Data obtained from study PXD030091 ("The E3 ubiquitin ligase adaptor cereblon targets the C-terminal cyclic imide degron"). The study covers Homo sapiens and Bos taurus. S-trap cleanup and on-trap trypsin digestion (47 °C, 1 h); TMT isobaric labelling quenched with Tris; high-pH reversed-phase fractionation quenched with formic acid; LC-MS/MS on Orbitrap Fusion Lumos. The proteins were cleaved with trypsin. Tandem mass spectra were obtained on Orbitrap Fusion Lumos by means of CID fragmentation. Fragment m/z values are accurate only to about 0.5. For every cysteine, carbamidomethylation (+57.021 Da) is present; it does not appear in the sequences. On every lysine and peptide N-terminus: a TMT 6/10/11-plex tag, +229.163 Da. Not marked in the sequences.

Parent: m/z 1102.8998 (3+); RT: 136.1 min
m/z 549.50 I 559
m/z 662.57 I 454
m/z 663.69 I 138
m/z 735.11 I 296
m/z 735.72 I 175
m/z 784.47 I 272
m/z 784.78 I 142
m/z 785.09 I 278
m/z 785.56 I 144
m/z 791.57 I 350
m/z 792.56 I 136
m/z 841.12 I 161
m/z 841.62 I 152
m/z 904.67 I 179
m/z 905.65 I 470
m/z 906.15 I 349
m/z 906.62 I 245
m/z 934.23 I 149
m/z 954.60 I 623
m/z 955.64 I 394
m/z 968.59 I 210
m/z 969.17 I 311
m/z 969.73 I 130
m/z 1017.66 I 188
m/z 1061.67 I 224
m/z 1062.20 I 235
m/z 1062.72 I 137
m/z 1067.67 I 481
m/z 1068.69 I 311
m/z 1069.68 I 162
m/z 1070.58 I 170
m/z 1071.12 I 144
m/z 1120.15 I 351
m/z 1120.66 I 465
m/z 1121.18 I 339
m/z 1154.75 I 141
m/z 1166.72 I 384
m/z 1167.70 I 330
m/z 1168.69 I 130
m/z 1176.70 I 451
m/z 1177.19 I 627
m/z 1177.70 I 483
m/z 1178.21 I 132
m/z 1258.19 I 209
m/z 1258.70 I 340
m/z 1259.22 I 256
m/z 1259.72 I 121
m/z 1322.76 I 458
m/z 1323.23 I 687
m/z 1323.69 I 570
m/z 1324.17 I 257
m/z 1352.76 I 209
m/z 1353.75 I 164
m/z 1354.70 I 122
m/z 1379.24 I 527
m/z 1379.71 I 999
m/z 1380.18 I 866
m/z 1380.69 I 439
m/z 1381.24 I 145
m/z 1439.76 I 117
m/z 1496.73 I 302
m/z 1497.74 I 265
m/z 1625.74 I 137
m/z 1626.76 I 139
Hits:
- FHFNEIHSLNVLEGSWVLYELPNYR as its M+1 isotope	good, 85%
- something else	speculative, 15%
Matched intensity: 48%
Backbone bonds with an ion: 15 of 24
Protein match: Gamma-crystallin D (CRYGD, P08209)
Organism: Bos taurus
Observed mass: 3305.678 Da (M+1 peak)
Explained peaks: {"549.50": "y4", "662.57": "y5", "663.69": "y5 M+1", "735.11": "b10 2+", "784.47": "b11 2+", "791.57": "y6", "792.56": "y6 M+1", "841.12": "b12 2+", "904.67": "b5", "905.65": "b13 2+", "934.23": "b14 2+", "954.60": "y7", "955.64": "y7 M+1", "1017.66": "b6", "1061.67": "b16-H2O 2+", "1067.67": "y8", "1068.69": "y8 M+1", "1070.58": "b16 2+", "1120.15": "b17 2+", "1154.75": "b7", "1166.72": "y9", "1167.70": "y9 M+1", "1176.70": "b18 2+", "1258.19": "b19 2+", "1322.76": "b20 2+", "1352.76": "y10", "1353.75": "y10 M+1", "1379.71": "b21 2+", "1439.76": "y11"}